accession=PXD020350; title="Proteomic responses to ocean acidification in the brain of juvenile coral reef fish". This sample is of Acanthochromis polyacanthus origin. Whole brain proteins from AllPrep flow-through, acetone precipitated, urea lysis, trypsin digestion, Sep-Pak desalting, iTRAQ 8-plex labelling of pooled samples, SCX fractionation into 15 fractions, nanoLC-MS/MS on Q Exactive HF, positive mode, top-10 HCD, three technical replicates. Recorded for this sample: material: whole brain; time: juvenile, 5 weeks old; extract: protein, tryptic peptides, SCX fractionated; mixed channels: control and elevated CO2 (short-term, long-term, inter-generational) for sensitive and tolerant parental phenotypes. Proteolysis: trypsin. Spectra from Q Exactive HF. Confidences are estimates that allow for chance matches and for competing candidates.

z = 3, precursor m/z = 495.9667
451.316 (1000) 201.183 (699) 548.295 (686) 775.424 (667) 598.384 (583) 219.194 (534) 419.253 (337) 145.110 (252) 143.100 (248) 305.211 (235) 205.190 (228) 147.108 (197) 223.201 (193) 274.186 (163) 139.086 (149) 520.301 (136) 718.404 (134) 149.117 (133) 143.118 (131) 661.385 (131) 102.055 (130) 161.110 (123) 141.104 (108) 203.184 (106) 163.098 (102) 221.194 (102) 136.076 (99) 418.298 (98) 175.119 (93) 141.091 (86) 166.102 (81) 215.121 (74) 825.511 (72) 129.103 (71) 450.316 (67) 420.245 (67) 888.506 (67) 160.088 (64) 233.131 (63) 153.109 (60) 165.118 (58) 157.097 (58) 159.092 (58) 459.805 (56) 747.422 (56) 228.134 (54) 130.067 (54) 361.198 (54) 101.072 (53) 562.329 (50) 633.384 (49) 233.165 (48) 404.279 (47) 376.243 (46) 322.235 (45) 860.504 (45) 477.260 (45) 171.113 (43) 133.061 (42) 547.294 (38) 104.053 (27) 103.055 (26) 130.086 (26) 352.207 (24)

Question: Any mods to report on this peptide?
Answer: Reportable modification: yes; an iTRAQ 8-plex tag on the N-terminus and an iTRAQ 8-plex tag on K8.

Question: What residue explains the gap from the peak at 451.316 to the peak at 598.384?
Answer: gap=147.068; residue=phenylalanine (F); residue mass=147.068

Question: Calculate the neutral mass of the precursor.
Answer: It comes to 1484.878 Da, via (m/z − 1.00728) × 3.

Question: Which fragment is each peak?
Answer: 451.316 is y1 +K[iTRAQ8plex], 598.384 is y2 +F, 825.511 is y5 +GGI, 419.253 is b1 +[iTRAQ8plex]-N, 548.295 is b2 +E, 661.385 is b3 +L, 718.404 is b4 +G, 775.424 is b5 +G, 888.506 is b6 +I, 520.301 is a2, 633.384 is a3, 747.422 is a5, 143.118 is int. LG-28, 171.113 is int. LG, 228.134 is int. LGG, 102.055 is E immonium, 305.211 is whole tag

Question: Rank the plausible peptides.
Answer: [iTRAQ8plex]-NELGGIFK[iTRAQ8plex]
Confidence: confident, 99%